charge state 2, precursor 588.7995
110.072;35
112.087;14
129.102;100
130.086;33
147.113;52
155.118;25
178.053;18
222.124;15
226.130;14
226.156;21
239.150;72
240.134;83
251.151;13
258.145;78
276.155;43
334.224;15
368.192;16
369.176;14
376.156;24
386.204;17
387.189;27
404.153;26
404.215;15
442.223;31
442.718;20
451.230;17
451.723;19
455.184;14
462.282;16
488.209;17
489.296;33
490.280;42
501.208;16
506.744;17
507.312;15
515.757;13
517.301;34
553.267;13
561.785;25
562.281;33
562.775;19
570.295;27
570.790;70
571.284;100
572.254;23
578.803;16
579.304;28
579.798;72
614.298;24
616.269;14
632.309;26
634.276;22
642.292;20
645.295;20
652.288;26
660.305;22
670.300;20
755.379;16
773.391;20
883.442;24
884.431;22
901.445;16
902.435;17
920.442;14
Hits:
1) QKLHELQEK and an aluminium ion in place of three protons (+23.958 Da), position not fixed by the fragments [90%]
Source protein: Apolipoprotein A-I (APOA1, P02647) | Position in protein: 156-164 | Taxon: Homo sapiens | Precursor neutral mass: 1175.584 Da
Peak identities:
mz,ion
147.113,y1
276.155,y2
404.215,y3
517.301,y4
670.300,y5
920.442,y7
507.312,b4
660.305,b5
773.391,b6
901.445,b7
451.230,b7 2+
515.757,b8 2+
129.102,y1-H2O
130.086,y1-NH3
258.145,y2-H2O
386.204,y3-H2O
387.189,y3-NH3
652.288,y5-H2O
902.435,y7-H2O
451.723,y7-H2O 2+
239.150,b2-H2O
240.134,b2-NH3
489.296,b4-H2O
490.280,b4-NH3
642.292,b5-H2O
755.379,b6-H2O
883.442,b7-H2O
884.431,b7-NH3
442.223,b7-H2O 2+
442.718,b7-NH3 2+
506.744,b8-H2O 2+
632.309,a5
579.798,prec-H2O 2+
251.151,LH internal
404.153,LHE(+23.96) internal
110.072,Imm-H

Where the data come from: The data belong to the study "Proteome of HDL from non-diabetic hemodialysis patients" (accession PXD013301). The sample was obtained from Homo sapiens. Conditions of this sample: material: HDL from plasma; clinical group: healthy control (potential kidney donor). Enzyme: trypsin. MS instrument: Q Exactive.